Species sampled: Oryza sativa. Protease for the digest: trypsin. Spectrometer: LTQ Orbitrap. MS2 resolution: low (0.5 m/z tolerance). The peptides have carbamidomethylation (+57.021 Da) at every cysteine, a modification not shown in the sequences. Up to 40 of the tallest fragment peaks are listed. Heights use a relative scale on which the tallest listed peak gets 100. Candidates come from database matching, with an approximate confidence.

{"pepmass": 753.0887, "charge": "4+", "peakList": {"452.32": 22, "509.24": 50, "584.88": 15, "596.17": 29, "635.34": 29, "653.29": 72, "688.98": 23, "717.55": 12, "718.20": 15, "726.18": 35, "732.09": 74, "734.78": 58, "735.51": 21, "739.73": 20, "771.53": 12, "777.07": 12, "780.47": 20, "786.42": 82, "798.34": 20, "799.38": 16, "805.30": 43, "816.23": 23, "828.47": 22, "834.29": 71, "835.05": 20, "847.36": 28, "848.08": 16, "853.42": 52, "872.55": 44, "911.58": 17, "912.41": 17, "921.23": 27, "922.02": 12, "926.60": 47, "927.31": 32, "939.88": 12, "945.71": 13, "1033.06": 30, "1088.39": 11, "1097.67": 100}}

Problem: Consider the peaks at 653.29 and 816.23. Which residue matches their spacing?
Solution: gap=162.94; residue=tyrosine (Y); residue mass=163.06

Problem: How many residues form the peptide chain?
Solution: It contains 29 residues.

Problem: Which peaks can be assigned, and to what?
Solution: y(4) 452.32 | y(5) 509.24 | y(6) 596.17 | y(7) 653.29 | y(8) 816.23 | y(15)++ 771.53 | b(11)++ 584.88 | b(14)++ 734.78 | b(16)++ 847.36 | b(17)++ 911.58 | b(18)++ 939.88 | b(20)++ 1033.06 | b(21)++ 1097.67 | b(21)+++ 732.09 | b(25)+++ 853.42 | b(26)+++ 872.55 | y(7)-H2O 635.34 | y(8)-H2O 798.34 | b(22)+++ or b(7)-H2O 786.42

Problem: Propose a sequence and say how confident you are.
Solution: KPQAESYGSGYGSRPQQGGEEYGSGGYGR 0.99

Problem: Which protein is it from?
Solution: Os06g0232000 protein (P0479H10.4-1, A3B9Y4), residues 230 to 258.